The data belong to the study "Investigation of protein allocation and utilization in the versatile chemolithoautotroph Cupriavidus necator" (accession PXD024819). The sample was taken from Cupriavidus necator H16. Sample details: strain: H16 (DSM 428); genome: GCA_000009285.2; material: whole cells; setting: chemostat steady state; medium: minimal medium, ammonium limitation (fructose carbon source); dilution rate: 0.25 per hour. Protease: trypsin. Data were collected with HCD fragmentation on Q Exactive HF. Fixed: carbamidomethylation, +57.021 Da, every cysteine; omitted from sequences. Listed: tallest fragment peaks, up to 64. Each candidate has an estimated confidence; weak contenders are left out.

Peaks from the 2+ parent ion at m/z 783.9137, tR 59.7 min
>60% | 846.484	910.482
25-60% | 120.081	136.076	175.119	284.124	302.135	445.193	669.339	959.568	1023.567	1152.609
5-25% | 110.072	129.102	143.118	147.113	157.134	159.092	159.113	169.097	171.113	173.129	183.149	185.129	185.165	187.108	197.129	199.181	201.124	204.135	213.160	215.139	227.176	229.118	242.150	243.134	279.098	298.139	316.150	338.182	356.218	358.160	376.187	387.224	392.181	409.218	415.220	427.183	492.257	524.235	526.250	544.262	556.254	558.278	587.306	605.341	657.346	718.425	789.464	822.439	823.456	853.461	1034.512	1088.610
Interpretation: VSDLELGAILM(+15.99)AYR
ID confidence: secure, 99%
Close rivals: none found
Modified residues: oxidation on M11; Molecular formula: C69H115N17O22S; Calculated monoisotopic mass: 1565.8123 Da; Precursor error: +0.3 ppm; Share of listed intensity explained: 81%; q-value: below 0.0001; Observed mass: 1565.813 Da; Order taken from the database: V1-S2, A8-I9
Ions assigned: 136.076 imm Y, 143.118 internal-LG-CO, 157.134 internal-AI-CO, 159.113 a2, 169.097 b2-H2O, 171.113 internal-LG, 175.119 y1, 185.129 internal-AI, 187.108 b2, 199.181 internal-IL-CO, 201.124 internal-DL-CO, 215.139 internal-LE-CO, 227.176 internal-IL, 229.118 internal-DL, 242.150 internal-LGA, 243.134 internal-LE, 284.124 b3-H2O, 298.139 internal-SDL-H2O, 302.135 b3, 316.150 internal-SDL, 338.182 y2, 356.218 internal-LEL, 358.160 internal-DLE, 387.224 a4, 409.218 y3, 415.220 b4, 445.193 internal-SDLE, 492.257 y4-CH4SO, 526.250 b5-H2O, 544.262 b5, 556.254 y4, 605.341 y5-CH4SO, 657.346 b6, 669.339 y5, 718.425 y6-CH4SO, 789.464 y7-CH4SO, 846.484 y8-CH4SO, 853.461 y7, 910.482 y8, 959.568 y9-CH4SO, 1023.567 y9, 1088.610 y10-CH4SO, 1152.609 y10